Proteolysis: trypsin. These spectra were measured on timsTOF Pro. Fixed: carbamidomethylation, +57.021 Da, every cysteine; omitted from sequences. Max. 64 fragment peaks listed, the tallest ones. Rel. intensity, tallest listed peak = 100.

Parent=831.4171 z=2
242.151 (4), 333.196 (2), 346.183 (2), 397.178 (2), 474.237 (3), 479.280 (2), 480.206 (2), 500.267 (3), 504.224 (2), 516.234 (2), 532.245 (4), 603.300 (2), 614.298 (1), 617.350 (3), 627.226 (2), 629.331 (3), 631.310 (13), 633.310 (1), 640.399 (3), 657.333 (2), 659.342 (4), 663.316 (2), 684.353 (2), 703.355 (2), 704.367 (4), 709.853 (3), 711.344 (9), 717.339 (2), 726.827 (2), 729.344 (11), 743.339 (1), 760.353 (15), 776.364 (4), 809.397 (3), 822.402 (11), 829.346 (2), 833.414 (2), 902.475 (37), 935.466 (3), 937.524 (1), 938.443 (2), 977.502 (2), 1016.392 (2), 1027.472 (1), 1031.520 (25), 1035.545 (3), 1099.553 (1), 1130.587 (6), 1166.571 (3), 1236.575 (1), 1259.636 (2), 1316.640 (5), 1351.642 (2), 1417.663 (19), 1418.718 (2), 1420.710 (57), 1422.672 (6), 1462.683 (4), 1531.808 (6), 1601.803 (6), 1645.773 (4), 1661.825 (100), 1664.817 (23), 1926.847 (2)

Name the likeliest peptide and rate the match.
{"MLTGEVEPTSGQVWK": "99%"}

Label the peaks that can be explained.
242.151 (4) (none), 333.196 (2) (y2), 346.183 (2) (b3), 397.178 (2) (none), 474.237 (3) (none), 479.280 (2) (none), 480.206 (2) (none), 500.267 (3) (none), 504.224 (2) (none), 516.234 (2) (none), 532.245 (4) (b5), 603.300 (2) (none), 614.298 (1) (none), 617.350 (3) (y5), 627.226 (2) (none), 629.331 (3) (none), 631.310 (13) (b6), 633.310 (1) (none), 640.399 (3) (none), 657.333 (2) (none), 659.342 (4) (none), 663.316 (2) (none), 684.353 (2) (none), 703.355 (2) (none), 704.367 (4) (y6), 709.853 (3) (none), 711.344 (9) (none), 717.339 (2) (none), 726.827 (2) (none), 729.344 (11) (none), 743.339 (1) (none), 760.353 (15) (b7), 776.364 (4) (none), 809.397 (3) (none), 822.402 (11) (precursor-H2O²⁺), 829.346 (2) (none), 833.414 (2) (none), 902.475 (37) (y8), 935.466 (3) (none), 937.524 (1) (none), 938.443 (2) (none), 977.502 (2) (none), 1016.392 (2) (none), 1027.472 (1) (b10-H2O), 1031.520 (25) (y9), 1035.545 (3) (none), 1099.553 (1) (none), 1130.587 (6) (y10), 1166.571 (3) (none), 1236.575 (1) (none), 1259.636 (2) (y11), 1316.640 (5) (y12), 1351.642 (2) (none), 1417.663 (19) (none), 1418.718 (2) (none), 1420.710 (57) (none), 1422.672 (6) (none), 1462.683 (4) (none), 1531.808 (6) (none), 1601.803 (6) (none), 1645.773 (4) (none), 1661.825 (100) (precursor), 1664.817 (23) (none), 1926.847 (2) (none)

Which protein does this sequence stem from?
Elongation factor 3 (L916_11090, W2IUB7), residues 771 to 785 (other genes whose proteins hold it: 4).

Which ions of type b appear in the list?
b3, b5, b6 and b7.

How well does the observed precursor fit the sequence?
Computed m/z 831.4138, giving +4.0 ppm error.

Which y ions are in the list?
y2, y5, y6, y8, y9, y10, y11 and y12.